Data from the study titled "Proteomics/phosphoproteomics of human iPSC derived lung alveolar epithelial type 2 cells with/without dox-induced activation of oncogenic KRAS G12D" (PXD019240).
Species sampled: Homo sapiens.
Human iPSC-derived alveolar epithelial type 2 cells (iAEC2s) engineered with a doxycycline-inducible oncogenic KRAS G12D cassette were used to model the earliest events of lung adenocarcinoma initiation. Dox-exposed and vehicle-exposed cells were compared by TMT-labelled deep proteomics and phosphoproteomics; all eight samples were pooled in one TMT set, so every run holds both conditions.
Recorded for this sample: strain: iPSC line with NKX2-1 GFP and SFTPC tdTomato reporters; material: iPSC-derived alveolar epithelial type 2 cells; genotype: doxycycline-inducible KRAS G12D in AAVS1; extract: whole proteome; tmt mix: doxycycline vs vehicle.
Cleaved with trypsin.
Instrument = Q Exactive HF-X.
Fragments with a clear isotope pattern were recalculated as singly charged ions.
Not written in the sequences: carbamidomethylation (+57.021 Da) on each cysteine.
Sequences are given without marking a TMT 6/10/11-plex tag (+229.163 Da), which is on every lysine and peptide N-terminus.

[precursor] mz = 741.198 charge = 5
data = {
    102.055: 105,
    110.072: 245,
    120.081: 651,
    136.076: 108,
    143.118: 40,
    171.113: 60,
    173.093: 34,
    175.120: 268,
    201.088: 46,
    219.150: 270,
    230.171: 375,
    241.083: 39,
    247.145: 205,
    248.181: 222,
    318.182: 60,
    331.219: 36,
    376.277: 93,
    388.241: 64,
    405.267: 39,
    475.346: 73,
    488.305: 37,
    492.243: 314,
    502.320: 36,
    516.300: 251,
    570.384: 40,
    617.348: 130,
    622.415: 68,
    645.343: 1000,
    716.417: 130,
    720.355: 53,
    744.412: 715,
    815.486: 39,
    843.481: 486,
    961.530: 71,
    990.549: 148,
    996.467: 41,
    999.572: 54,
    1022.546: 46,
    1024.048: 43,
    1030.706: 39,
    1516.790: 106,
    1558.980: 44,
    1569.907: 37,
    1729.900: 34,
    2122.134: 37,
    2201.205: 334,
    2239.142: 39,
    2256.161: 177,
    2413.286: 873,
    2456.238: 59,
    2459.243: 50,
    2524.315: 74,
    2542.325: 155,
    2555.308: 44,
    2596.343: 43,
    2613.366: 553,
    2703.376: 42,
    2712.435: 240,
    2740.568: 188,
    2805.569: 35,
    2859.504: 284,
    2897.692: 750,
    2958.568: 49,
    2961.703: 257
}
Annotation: 175.12 -> y1 +R, 492.24 -> y4 +TSE, 720.36 -> y6 +LD, 996.47 -> y8 +FE, 1516.79 -> y10 +YK, 1729.90 -> y12 +NV, 2201.21 -> y14 +NK, 2413.29 -> y16 +PD, 2542.33 -> y17 +E, 2613.37 -> y18 +A, 2712.44 -> y19 +V, 2859.50 -> y20 +F, 2958.57 -> y21 +V, 331.22 -> b1 +T, 388.24 -> b2 +G, 516.30 -> b3 +Q, 645.34 -> b4 +E, 744.41 -> b5 +V, 843.48 -> b6 +V, 990.55 -> b7 +F, 2524.32 -> y17-H2O, 2596.34 -> y18-NH3, 488.31 -> a3, 617.35 -> a4, 716.42 -> a5, 815.49 -> a6, 143.12 -> internal-VA-CO, 171.11 -> internal-VA, 173.09 -> internal-AE-CO, 201.09 -> internal-AE, 219.15 -> internal-VF-CO, 247.15 -> internal-VF, 318.18 -> internal-FVA, 102.06 -> immonium E, 120.08 -> immonium F, 136.08 -> immonium Y, 230.17 -> tag ion
Best candidate: TGQEVVFVAEPDNKNVYKFELDTSER, high, 99%
Modifications: only the fixed ones
Monoisotopic mass: 3700.9557 Da
Explained intensity: 75%
Bonds covered: 17 of 25
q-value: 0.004
Precursor neutral mass: 3700.954 Da